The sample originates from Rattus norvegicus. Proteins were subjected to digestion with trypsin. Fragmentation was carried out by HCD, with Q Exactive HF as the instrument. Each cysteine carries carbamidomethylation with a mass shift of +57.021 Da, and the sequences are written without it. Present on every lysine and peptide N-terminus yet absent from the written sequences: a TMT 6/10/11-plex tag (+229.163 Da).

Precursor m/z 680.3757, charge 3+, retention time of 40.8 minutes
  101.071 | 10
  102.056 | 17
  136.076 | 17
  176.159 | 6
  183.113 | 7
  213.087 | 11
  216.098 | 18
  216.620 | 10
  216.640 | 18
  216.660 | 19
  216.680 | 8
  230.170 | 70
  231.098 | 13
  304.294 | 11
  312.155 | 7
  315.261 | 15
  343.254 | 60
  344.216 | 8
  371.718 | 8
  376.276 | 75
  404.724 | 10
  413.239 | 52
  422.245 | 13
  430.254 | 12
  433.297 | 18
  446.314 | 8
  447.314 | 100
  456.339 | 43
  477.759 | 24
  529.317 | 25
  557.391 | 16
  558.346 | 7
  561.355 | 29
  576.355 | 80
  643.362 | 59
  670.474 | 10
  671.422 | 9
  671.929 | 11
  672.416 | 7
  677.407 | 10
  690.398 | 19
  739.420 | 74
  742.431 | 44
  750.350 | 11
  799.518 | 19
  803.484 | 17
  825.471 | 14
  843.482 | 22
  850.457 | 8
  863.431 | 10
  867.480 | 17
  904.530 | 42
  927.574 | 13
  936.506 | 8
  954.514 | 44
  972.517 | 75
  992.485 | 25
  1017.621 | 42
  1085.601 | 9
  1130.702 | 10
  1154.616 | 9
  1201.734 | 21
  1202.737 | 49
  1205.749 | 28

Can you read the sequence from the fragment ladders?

From precursor m/z 680.3757 and charge 3+, the neutral mass comes to 2038.105 Da.

y series (read from the C-terminus; start 19.018, water plus a proton):
y1 376.276: +357.258 = K(+229.16)
y2 447.314: +71.038 = A
y3 576.355: +129.041 = E
y4 739.420: +163.065 = Y
y5 867.480: +128.060 = Q
y6 954.514: +87.034 = S
Step from the final y ion to the whole peptide (MH+): 1084.60 = an unresolved gap

Reading the b ions from the N-terminus, with a proton (1.007) as the start:
b2 430.254: +429.247 = a gap that could be A + E, after taking off the terminal +229.16
b3 529.317: +99.063 = V
b4 643.362: +114.045 = N
b5 742.431: +99.069 = V
b6 843.482: +101.051 = T
b7 972.517: +129.035 = E
b8 1085.601: +113.084 = L/I

Putting the steps together: [gap 429.247]VNVTELSQYEAK. This is not a full sequence. I and L are not distinguished.

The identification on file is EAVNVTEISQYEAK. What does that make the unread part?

(tmt)-EA weighs 429.243, for the gap of 429.247.
Calculated mass 2038.099 Da; observed 2038.105 Da.

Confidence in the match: 0.99
Peak annotations:
101.07 → immonium Q
102.06 → immonium E
136.08 → immonium Y
213.09 → internal TE-18
216.10 → internal SQ
230.17 → cleaved tag
231.10 → internal TE
376.28 → y(1)
430.25 → b(2)
447.31 → y(2)
477.76 → y(6)^2
529.32 → b(3)
558.35 → y(3)-18
576.36 → y(3)
643.36 → b(4)
739.42 → y(4)
742.43 → b(5)
825.47 → b(6)-18
843.48 → b(6)
850.46 → y(5)-17
867.48 → y(5)
936.51 → y(6)-18
954.51 → y(6)
972.52 → b(7)
1085.60 → b(8)
1154.62 → b(9)-18
Looks chimeric with: LITLEQGK (2+, m/z 680.44): y(2) 433.30, b(2) 456.34, y(3) 561.36, b(4) 670.47, y(4) 690.40, b(5) 799.52, y(5) 803.48, y(6) 904.53, b(6) 927.57, y(7) 1017.62